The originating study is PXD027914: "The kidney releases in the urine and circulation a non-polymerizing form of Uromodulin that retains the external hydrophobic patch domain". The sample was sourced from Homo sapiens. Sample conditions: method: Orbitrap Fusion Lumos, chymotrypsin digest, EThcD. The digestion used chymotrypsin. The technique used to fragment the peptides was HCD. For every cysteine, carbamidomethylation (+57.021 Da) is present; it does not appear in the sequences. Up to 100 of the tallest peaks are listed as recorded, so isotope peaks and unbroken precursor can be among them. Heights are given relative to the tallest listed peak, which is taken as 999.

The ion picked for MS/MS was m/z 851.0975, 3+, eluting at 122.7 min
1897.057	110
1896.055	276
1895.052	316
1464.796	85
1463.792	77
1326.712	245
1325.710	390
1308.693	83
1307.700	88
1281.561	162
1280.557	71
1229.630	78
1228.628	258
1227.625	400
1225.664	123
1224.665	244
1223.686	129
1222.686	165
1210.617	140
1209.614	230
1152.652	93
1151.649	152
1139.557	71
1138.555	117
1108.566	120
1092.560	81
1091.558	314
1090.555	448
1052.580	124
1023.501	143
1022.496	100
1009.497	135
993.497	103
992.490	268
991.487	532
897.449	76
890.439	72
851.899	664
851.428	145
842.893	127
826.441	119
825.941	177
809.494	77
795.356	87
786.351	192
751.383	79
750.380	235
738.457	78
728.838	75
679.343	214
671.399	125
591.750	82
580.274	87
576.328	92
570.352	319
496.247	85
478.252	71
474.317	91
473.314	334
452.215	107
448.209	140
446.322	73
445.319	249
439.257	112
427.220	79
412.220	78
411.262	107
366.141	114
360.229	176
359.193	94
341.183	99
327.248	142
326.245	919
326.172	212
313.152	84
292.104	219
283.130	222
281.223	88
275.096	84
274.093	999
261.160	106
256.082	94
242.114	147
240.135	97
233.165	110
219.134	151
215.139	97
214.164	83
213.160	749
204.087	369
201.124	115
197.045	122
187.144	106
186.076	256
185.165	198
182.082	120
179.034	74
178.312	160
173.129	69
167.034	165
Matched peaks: y5 (570.352), y6 +T (671.399), b12 (1224.665), b13 +T (1325.710), b16^2 +PLD (825.941), b11-NH3 (1108.566), b13-H2O (1307.700), ox HexNAc-H2O (186.076), ox HexNAc (204.087), ox NeuAc-H2O (274.093), ox NeuAc (292.104), ox HexHexNAc (366.141), Y0 (1895.052), internal PLD (326.172), internal VTPL (411.262), internal TPLD (427.220), internal PLDI (439.257), ox NeuAc-H2O 13C (275.096), b16^2 13C (826.441), b12 13C (1225.664), b13-H2O 13C (1308.693), b13 13C (1326.712), Y0 13C (1896.055), Y0 13C2 (1897.057)
Best candidate: LAGGEVDLKNQVT(+656.23)PLDIL
P(correct): 90%
Next best: nothing close
Mods: O-linked sugar of composition HexNAc1Hex1NeuAc1 on T13
Calculated mass: 2550.2688 Da
Precursor neutral mass: 2550.271 Da
Residues whose order the peaks leave open: L1-V12, P14-D16